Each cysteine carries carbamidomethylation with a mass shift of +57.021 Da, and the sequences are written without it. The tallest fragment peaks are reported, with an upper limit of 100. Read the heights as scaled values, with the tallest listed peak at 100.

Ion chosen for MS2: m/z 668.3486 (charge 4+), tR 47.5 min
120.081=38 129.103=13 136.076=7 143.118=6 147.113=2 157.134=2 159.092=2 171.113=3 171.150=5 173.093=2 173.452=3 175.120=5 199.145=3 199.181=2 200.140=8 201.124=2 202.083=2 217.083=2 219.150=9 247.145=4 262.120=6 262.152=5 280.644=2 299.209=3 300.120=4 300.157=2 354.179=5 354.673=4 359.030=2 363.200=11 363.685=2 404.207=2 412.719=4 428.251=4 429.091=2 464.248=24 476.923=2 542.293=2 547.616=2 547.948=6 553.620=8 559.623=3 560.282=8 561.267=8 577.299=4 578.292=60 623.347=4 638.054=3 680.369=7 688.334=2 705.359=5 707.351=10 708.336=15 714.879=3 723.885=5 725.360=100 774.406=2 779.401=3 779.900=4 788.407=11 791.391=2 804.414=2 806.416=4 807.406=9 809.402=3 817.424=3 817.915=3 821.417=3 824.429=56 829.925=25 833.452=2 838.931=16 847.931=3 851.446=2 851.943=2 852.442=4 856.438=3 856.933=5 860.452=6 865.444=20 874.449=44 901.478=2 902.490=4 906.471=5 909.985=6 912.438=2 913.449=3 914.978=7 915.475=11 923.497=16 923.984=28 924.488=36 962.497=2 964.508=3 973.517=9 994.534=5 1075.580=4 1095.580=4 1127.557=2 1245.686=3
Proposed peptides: {"AKVENYKELGLNSETAVVFNTTSR": "98%"}
Modifications: none
Monoisotopic mass: 2669.3661 Da
Precursor mass error: -0.3 ppm
Backbone bonds with an ion: 21 of 23
Observed mass: 2669.365 Da
What each peak is: y1 at 175.120, y2 at 262.152, y3 at 363.200, y4 at 464.248, y5 at 578.292, y6 at 725.360, y7 at 824.429, y7^2 at 412.719, y8 at 923.497, y9 at 994.534, y10 at 1095.580, y21^3 at 791.391, b2 at 200.140, b3 at 299.209, b4 at 428.251, b5 at 542.293, b6 at 705.359, b7 at 833.452, b8 at 962.497, b9 at 1075.580, b11 at 1245.686, b11^2 at 623.347, b12^2 at 680.369, b13^2 at 723.885, b14^2 at 788.407, b15^2 at 838.931, b15^3 at 559.623, b16^2 at 874.449, b17^2 at 923.984, b18^2 at 973.517, y5-H2O at 560.282, y5-NH3 at 561.267, y5-H2O^2 at 280.644, y6-H2O at 707.351, y6-NH3 at 708.336, y6-H2O^2 at 354.179, y6-NH3^2 at 354.673, y7-H2O at 806.416, y7-NH3 at 807.406, y7-NH3^2 at 404.207, y8-NH3 at 906.471, b6-NH3 at 688.334, b13-H2O^2 at 714.879, b14-H2O^2 at 779.401, b14-NH3^2 at 779.900, b15-H2O^2 at 829.925, b16-H2O^2 at 865.444, b17-H2O^2 at 914.978, b17-NH3^2 at 915.475, b18-H2O^2 at 964.508, int. LG-CO at 143.118, int. LG at 171.113, int. VV-CO at 171.150, int. TA at 173.093, int. VV at 199.145, int. NS at 202.083, int. SE at 217.083, int. VF-CO at 219.150, int. VF at 247.145, int. FN at 262.120, int. ELG at 300.157, immonium F at 120.081, immonium Y at 136.076, b17^2 13C at 924.488

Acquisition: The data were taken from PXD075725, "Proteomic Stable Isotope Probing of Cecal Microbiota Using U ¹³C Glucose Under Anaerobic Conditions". The sample: organism: mouse cecal microbiota; treatment: 100% U-13C glucose labelling; medium: deoxygenated M9 medium with 0.3 g/L sodium thioglycolate; setting: anaerobic incubation. Proteins were cut into peptides with trypsin. Mass spectrometer: Orbitrap Fusion Lumos. Fragmentation method: HCD.